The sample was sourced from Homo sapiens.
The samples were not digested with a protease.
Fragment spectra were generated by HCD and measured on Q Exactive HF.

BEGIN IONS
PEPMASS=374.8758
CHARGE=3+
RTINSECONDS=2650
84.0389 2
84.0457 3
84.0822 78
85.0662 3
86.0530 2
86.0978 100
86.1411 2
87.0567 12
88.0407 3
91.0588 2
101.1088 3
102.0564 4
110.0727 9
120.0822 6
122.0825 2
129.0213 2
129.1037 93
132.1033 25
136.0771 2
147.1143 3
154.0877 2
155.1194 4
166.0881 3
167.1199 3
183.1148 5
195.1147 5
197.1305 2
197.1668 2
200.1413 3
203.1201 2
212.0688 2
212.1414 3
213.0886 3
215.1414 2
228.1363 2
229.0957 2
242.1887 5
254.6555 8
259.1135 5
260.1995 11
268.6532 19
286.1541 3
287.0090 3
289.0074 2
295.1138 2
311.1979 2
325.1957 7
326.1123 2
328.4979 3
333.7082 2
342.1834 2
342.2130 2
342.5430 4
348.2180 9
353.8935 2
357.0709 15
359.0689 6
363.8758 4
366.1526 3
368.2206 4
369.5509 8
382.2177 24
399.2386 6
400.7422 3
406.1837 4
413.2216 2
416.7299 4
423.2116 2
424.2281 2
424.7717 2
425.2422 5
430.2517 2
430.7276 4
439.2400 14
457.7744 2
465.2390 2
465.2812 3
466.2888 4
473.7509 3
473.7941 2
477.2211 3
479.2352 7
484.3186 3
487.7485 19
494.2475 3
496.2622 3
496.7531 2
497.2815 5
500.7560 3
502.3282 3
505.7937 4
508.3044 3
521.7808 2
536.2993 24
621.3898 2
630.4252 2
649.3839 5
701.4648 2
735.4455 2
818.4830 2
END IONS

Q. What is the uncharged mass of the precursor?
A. Using (m/z − 1.00728) × 3, the mass is 1121.606 Da.

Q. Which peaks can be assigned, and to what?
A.
ion	m/z
immonium L/I	86.10
y1	132.10
b4	536.30
b6++	382.22
b8-NH3++	487.75
b4++	268.65
b7++	439.24
immonium N	87.06
immonium H	110.07
b5++	325.20
internal HLNN	479.24
b3	399.24
b5	649.38
immonium E	102.06
b7-NH3++	430.73
b2	286.15
immonium E-H2O	84.05
b8++	496.26
a4	508.30
a5	621.39
y2-H2O	228.14
y3-H2O	342.18

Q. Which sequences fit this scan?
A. RELHLNNNL
Confidence in the match: 0.99
Likely interfering peptide: KM[+15.9949]FAKELKL, charge 3, m/z 375.23; its peaks: y2 260.20, b3 423.21, b4 494.25, y4 502.33, y5 630.43, y6 701.46